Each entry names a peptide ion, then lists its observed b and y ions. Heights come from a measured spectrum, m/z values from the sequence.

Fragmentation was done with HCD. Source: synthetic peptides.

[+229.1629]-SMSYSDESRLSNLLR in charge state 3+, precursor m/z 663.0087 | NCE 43
<peaks>
175.119/100 "y1"
288.203/8 "y2"
317.202/28 "b1"
401.287/6 "y3"
436.277/1 "y7(2+)"
448.243/30 "b2"
479.793/11 "y8(2+)"
515.330/7 "y4"
535.275/47 "b3"
544.315/11 "y9(2+)"
602.362/29 "y5"
636.790/5 "b9(2+)"
645.344/2 "y11(2+)"
698.338/15 "b4"
715.446/24 "y6"
736.848/3 "b11(2+)"
770.392/3 "y13(2+)"
785.370/10 "b5"
793.870/11 "b12(2+)"
835.912/1 "y14(2+)"
900.397/32 "b6"
906.954/1 "b14(2+)"
1029.440/8 "b7"
1116.472/4 "b8"
</peaks>

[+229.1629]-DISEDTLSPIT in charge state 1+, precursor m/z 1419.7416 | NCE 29
<peaks>
330.202/3 "y3"
345.197/10 "b1"
417.234/3 "y4"
458.281/10 "b2"
545.313/6 "b3"
674.356/14 "b4"
789.383/50 "b5"
890.430/36 "b6"
1003.515/58 "b7"
1090.547/100 "b8"
1187.599/4 "b9"
1300.683/28 "b10"
</peaks>

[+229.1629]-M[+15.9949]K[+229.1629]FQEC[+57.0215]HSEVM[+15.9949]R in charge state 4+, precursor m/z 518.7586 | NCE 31
<peaks>
175.119/14 "y1"
319.152/5 "y5(2+)"
322.154/4 "y2"
367.735/11 "b2(2+)"
377.206/2 "b1"
387.682/27 "y6(2+)"
421.223/20 "y3"
441.270/14 "b3(2+)"
467.697/62 "y7(2+)"
479.246/34 "b7(3+)"
505.299/21 "b4(2+)"
508.256/34 "b8(3+)"
550.265/30 "y4"
551.271/32 "b9(3+)"
565.943/7 "y11(3+)"
569.820/100 "b5(2+)"
584.293/9 "b10(3+)"
633.305/7 "b11(3+)"
637.297/89 "y5"
649.836/86 "b6(2+)"
669.782/2 "y10(2+)"
718.365/5 "b7(2+)"
774.356/16 "y6"
934.387/2 "y7"
</peaks>

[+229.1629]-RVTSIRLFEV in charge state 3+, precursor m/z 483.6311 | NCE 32
<peaks>
118.086/100 "y1"
193.639/40 "b1(2+)"
471.806/20 "b6(2+)"
663.382/20 "y5"
666.404/40 "b9(2+)"
863.499/20 "y7"
964.546/20 "y8"
</peaks>

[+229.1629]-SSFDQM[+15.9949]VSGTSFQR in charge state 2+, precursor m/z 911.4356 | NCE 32
<peaks>
175.119/31 "y1"
317.202/23 "b1"
404.234/15 "b2"
537.278/15 "y4"
551.303/15 "b3"
638.326/8 "y5"
666.330/100 "b4"
695.347/15 "y6"
782.379/23 "y7"
794.388/23 "b5"
881.448/15 "y8"
1156.542/8 "y10"
</peaks>

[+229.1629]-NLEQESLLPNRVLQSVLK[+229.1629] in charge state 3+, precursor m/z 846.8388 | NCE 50
<peaks>
344.213/100 "b1"
376.276/42 "y1"
457.297/41 "b2"
489.360/22 "y2"
586.340/62 "b3"
588.428/8 "y3"
675.460/13 "y4"
691.938/1 "y10(2+)"
714.398/36 "b4"
803.519/4 "y5"
843.441/41 "b5"
916.603/5 "y6"
930.473/40 "b6"
1025.578/11 "b16(2+)"
1043.557/13 "b7"
1156.641/6 "b8"
</peaks>

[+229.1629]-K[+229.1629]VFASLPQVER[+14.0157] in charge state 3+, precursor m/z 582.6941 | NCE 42
<peaks>
189.135/81 "y1"
294.218/32 "b1(2+)"
318.177/6 "y2"
321.682/8 "y5(2+)"
343.752/31 "b2(2+)"
417.286/42 "b3(2+)"
452.805/46 "b4(2+)"
496.321/100 "b5(2+)"
545.304/11 "y4"
552.863/61 "b6(2+)"
587.428/11 "b1"
601.389/2 "b7(2+)"
642.357/53 "y5"
665.418/12 "b8(2+)"
686.497/4 "b2"
755.441/7 "y6"
779.474/2 "b10(2+)"
833.565/4 "b3"
842.473/14 "y7"
904.602/7 "b4"
913.510/13 "y8"
991.634/13 "b5"
1060.579/15 "y9"
1104.718/6 "b6"
1159.647/12 "y10"
</peaks>

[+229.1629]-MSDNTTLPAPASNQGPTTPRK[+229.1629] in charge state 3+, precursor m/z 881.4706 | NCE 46
<peaks>
361.211/37 "b1"
376.276/36 "y1"
448.243/18 "b2"
563.270/100 "b3"
629.430/18 "y3"
677.313/61 "b4"
693.389/3 "y11(2+)"
730.477/5 "y4"
741.915/10 "y12(2+)"
778.360/58 "b5"
879.408/58 "b6"
928.578/9 "y6"
985.599/23 "y7"
992.492/26 "b7"
1113.658/9 "y8"
1160.582/4 "b9"
1227.701/4 "y9"
1314.733/7 "y10"
1328.672/4 "b11"
1385.770/6 "y11"
1482.823/14 "y12"
1650.912/16 "y14"
</peaks>

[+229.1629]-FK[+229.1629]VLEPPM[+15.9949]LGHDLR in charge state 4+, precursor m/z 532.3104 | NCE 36
<peaks>
175.119/7 "y1"
270.648/7 "y4(2+)"
288.203/30 "y2"
299.159/5 "y5(2+)"
355.701/2 "y6(2+)"
367.752/4 "b2(2+)"
403.230/6 "y3"
417.286/18 "b3(2+)"
473.828/24 "b4(2+)"
477.745/1 "y8(2+)"
526.271/3 "y9(2+)"
538.349/100 "b5(2+)"
540.289/7 "y4"
586.876/25 "b6(2+)"
597.310/22 "y5"
613.680/2 "b12(3+)"
635.402/2 "b7(2+)"
708.920/6 "b8(2+)"
710.394/17 "y6"
793.973/1 "b10(2+)"
857.430/3 "y7"
946.649/1 "b4"
954.483/2 "y8"
1075.692/5 "b5"
</peaks>

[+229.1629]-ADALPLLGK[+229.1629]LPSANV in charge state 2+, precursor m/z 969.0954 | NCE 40
<peaks>
232.129/2 "y2"
301.207/14 "b1"
390.198/1 "y4"
416.234/100 "b2"
487.271/90 "b3"
600.355/63 "b4"
669.431/30 "b9(2+)"
697.408/8 "b5"
725.963/11 "y12(2+)"
810.492/13 "b6"
818.016/2 "b12(2+)"
910.556/2 "b14(2+)"
923.576/8 "b7"
957.593/2 "y7"
980.598/3 "b8"
1014.615/7 "y8"
1127.699/4 "y9"
1337.835/9 "y11"
1450.919/1 "y12"
1521.957/1 "y13"
</peaks>

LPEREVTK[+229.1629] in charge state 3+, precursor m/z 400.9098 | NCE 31
<peaks>
239.165/1 "y2(2+)"
376.276/9 "y1"
431.271/7 "y5(2+)"
477.323/11 "y2"
495.793/23 "y6(2+)"
496.288/10 "b4"
544.319/100 "y7(2+)"
576.392/2 "y3"
705.434/2 "y4"
</peaks>

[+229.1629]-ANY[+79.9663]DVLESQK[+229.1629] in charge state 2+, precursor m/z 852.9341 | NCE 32
<peaks>
301.207/75 "b1"
376.276/80 "y1"
415.250/28 "b2"
504.334/32 "y2"
591.366/93 "y3"
658.280/16 "b3"
720.409/49 "y4"
773.307/100 "b4"
833.493/46 "y5"
872.375/41 "b5"
932.561/54 "y6"
985.459/28 "b6"
1047.588/12 "y7"
1114.502/35 "b7"
1201.534/4 "b8"
1290.618/6 "y8"
1329.593/10 "b9"
1404.661/17 "y9"
</peaks>